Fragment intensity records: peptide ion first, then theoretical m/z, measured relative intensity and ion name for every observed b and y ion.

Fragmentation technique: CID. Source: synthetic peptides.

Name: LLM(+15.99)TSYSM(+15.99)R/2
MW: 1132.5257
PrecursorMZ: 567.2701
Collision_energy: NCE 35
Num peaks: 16
175.119 20 y1
227.175 170 b2
322.154 40 y2
374.211 230 b3
409.186 250 y3
454.186 909 y7++
475.258 120 b4
510.728 260 y8++
572.250 190 y4
659.282 450 y5
725.354 50 b6
760.329 999 y6
812.386 20 b7
907.365 849 y7
959.421 20 b8
1020.449 20 y8

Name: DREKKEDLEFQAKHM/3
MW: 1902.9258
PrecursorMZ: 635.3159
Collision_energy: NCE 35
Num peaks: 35
201.093 12 b3++
272.135 23 b2
287.117 290 y2
329.188 35 b5++
381.192 35 y6++
393.709 58 b6++
401.178 35 b3
415.212 35 y3
451.222 197 b7++
486.249 70 y4
502.255 81 y8++
507.764 139 b8++
529.273 70 b4
559.769 58 y9++
572.286 372 b9++
614.308 128 y5
624.290 244 y10++
645.820 81 b10++
657.368 58 b5
688.337 46 y11++
709.849 209 b11++
745.368 418 b12++
752.385 93 y12++
761.376 209 y6
786.410 70 b6
809.415 999 b13++
816.906 35 y13++
877.945 58 b14++
890.419 93 y7
901.437 105 b7
1003.503 70 y8
1014.521 23 b8
1118.530 12 y9
1143.564 46 b9
1290.632 12 b10

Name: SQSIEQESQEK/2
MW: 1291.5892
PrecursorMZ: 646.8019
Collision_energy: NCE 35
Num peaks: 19
216.098 220 b2
276.155 70 y2
303.130 80 b3
404.214 50 y3
416.214 40 b4
491.246 280 y4
539.257 50 y9++
545.257 70 b5
603.286 40 y10++
620.289 420 y5
673.315 50 b6
748.347 320 y6
802.358 120 b7
877.390 739 y7
889.390 50 b8
990.474 270 y8
1017.448 70 b9
1077.506 999 y9
1146.491 90 b10

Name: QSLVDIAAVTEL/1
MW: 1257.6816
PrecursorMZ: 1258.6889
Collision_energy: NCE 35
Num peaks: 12
532.298 11 y5
543.277 11 b5
603.335 21 y6
656.361 116 b6
716.419 21 y7
727.398 105 b7
798.436 358 b8
831.446 21 y8
897.504 999 b9
998.552 305 b10
1127.594 631 b11
1130.630 11 y11

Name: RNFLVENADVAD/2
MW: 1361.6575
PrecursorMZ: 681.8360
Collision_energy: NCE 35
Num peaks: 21
205.082 40 y2
304.150 20 y3
418.220 20 b3
419.177 30 y4
437.233 10 b7++
472.751 40 b8++
490.214 40 y5
530.265 270 b9++
531.304 100 b4
579.799 599 b10++
604.257 60 y6
615.317 999 b11++
630.372 340 b5
733.300 150 y7
759.415 130 b6
832.368 60 y8
873.458 70 b7
944.495 100 b8
945.452 60 y9
1059.522 230 b9
1158.590 320 b10

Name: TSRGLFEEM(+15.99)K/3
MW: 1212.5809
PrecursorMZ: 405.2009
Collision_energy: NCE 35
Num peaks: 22
147.113 35 y1
173.098 12 b3++
189.087 24 b2
201.608 24 b4++
212.099 12 y3++
258.150 188 b5++
276.620 59 y4++
294.148 153 y2
331.685 294 b6++
345.188 35 b3
350.155 729 y5++
396.206 306 b7++
423.191 259 y3
460.727 82 b8++
513.258 270 y8++
515.294 599 b5
534.245 235 b9++
552.233 999 y4
556.774 353 y9++
662.362 176 b6
699.302 317 y5
791.405 24 b7

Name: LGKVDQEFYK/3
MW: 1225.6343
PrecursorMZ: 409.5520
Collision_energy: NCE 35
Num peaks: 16
147.113 10 y1
257.155 50 b5++
299.208 10 b3
310.176 20 y2
321.184 20 b6++
357.676 10 y5++
385.706 40 b7++
398.276 30 b4
457.245 90 y3
513.303 20 b5
528.772 90 y8++
557.282 999 y9++
586.287 60 y4
641.362 10 b6
714.346 20 y5
928.441 20 y7

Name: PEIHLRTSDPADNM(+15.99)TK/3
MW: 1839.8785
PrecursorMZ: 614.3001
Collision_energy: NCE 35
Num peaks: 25
227.103 80 b2
340.187 40 b3
373.719 30 b6++
396.681 80 y7++
467.759 40 b8++
477.246 40 b4
509.239 80 y4
525.272 999 b9++
573.799 50 b10++
590.330 40 b5
624.266 20 y5
626.285 40 y11++
666.831 80 b12++
682.827 110 y12++
695.303 20 y6
723.852 20 b13++
751.357 240 y13++
792.356 529 y7
797.370 20 b14++
807.899 320 y14++
847.894 30 b15++
872.420 70 y15++
907.383 20 y8
994.415 10 y9
1049.537 40 b9

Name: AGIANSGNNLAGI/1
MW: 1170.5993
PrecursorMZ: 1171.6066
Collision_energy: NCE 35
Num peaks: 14
487.287 14 y5
514.262 14 b6
601.330 28 y6
658.352 56 y7
685.326 42 b8
745.384 281 y8
799.369 141 b9
859.427 380 y9
912.453 718 b10
930.464 324 y10
983.490 999 b11
1040.512 408 b12
1043.548 42 y11
1100.569 14 y12

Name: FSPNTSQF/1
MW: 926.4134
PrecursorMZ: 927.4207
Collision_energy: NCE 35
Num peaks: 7
446.203 10 b4
482.225 20 y4
547.251 40 b5
634.283 70 b6
693.320 999 y6
762.342 190 b7
780.352 10 y7